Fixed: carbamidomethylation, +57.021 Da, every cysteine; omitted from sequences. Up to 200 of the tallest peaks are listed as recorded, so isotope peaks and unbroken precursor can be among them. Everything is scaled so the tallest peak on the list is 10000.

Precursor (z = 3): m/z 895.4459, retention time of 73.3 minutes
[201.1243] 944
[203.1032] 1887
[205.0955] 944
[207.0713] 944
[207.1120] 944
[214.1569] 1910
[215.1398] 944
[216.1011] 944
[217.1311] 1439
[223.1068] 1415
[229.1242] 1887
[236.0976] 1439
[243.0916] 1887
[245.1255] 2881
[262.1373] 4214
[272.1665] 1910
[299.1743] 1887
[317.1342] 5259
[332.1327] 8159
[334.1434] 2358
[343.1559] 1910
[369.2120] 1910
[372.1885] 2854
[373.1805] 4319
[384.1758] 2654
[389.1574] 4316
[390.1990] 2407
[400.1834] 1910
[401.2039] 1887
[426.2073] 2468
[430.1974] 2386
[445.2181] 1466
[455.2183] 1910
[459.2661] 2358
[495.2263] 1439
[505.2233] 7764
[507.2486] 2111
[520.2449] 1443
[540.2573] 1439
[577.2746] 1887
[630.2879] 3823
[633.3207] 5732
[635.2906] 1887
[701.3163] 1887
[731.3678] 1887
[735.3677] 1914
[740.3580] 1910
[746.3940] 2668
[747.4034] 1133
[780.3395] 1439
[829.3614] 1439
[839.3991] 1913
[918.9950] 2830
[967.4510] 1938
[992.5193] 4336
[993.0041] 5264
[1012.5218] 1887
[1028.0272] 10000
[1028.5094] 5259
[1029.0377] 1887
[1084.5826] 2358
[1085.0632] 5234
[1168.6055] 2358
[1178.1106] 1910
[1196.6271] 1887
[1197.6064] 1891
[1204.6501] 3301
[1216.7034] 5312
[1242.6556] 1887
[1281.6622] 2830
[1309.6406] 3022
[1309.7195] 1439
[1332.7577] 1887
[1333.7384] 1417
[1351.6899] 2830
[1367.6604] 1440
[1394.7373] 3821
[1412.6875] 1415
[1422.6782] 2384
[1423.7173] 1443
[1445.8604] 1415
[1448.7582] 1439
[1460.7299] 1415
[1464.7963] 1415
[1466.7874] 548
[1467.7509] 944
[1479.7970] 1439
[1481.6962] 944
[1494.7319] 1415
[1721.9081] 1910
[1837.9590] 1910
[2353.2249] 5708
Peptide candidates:
#1 (+42.01)-SAMGQLAFDEYGRPFIIIKDQDK (confidence 99%)
Matched intensity: 35% | Bonds covered: 13 of 22 | Order not shown by the fragments: S1-A2, G4-Q5, E10-R13, P14-I17, D22-K23
Marked peaks: 262.1373 (y2), 299.1743 (internal-GQL), 332.1327 (b3), 372.1885 (y3-H2O), 390.1990 (y3), 505.2233 (y4), 630.2879 (b6), 633.3207 (y5), 701.3163 (b7), 746.3940 (y6), 747.4034 (y6 iso1), 918.9950 (y15^2), 992.5193 (y16^2), 1028.0272 (y17^2), 1084.5826 (y18^2), 1168.6055 (y20-NH3^2), 1216.7034 (y10), 1242.6556 (y21^2), 1721.9081 (y14), 2353.2249 (y20)

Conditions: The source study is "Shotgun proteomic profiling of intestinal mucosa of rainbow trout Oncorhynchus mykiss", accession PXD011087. The sample was obtained from Oncorhynchus mykiss. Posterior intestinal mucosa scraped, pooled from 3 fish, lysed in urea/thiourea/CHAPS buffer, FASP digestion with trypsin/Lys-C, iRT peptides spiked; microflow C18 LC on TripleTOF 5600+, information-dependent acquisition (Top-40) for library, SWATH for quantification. Sample conditions: material: posterior intestinal mucosa; treatment: Yersinia ruckeri biotype 1 (CSF007-82) bath exposure; time: 3 days post exposure; extract: FASP tryptic digest. Digestion enzyme: trypsin. MS used: TripleTOF 5600.